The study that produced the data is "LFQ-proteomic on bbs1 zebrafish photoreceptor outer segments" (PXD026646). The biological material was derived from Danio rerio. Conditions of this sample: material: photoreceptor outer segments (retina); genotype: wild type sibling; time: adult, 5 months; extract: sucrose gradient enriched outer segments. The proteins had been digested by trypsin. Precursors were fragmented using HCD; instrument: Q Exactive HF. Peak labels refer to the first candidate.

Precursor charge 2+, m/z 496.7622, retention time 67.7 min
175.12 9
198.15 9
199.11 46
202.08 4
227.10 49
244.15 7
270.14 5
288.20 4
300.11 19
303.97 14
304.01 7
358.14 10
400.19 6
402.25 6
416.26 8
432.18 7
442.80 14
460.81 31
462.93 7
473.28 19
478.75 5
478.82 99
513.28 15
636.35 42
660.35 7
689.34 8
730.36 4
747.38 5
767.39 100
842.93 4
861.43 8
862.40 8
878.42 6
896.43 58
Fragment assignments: none
Potential peptides: no peptide assigned